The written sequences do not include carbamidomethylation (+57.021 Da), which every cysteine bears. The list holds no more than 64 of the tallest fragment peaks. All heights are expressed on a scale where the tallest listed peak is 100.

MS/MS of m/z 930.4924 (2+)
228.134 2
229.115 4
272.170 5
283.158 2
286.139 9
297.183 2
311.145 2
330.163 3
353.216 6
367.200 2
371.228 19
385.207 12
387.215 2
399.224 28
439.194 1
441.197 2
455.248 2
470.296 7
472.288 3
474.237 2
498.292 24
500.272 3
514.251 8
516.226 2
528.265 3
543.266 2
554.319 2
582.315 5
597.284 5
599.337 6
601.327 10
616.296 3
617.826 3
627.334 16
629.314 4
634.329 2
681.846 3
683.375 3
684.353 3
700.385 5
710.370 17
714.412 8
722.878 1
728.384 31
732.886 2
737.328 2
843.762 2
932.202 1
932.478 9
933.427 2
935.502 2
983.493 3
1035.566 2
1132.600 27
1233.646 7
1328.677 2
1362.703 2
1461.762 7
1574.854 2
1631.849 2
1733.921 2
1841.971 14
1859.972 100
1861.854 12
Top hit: LDGLVETPTGYIESLPR (confidence 0.99)
Modifications: none
Monoisotopic mass: 1858.9676 Da
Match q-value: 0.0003
Protein: Nucleosome assembly protein 1-like 1 (NAP1L1, P55209)
Position in protein: 56-72
Species: Homo sapiens
Labelled peaks:
mz,ion
229.115,b2
272.170,y2
286.139,b3
330.163,VET internal
371.228,a4
385.207,DGLV internal
399.224,b4
470.296,a5
472.288,y4
498.292,b5
599.337,a6
601.327,y5
627.334,b6
681.846,y12²⁺
700.385,a7
710.370,b7-H2O
714.412,y6
722.878,y13-NH3²⁺
728.384,b7
983.493,b10
1035.566,y9
1132.600,y10
1233.646,y11
1362.703,y12
1461.762,y13
1574.854,y14
1631.849,y15
1859.972,precursor

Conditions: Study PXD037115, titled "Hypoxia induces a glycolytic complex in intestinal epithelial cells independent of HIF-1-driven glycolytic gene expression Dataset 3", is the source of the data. Origin (species): Homo sapiens. Sample details: strain: Caco-2; material: cells. Protease used: trypsin. Acquisition was done on Q Exactive. Where isotope peaks gave a fragment's charge, it was converted to its singly charged m/z.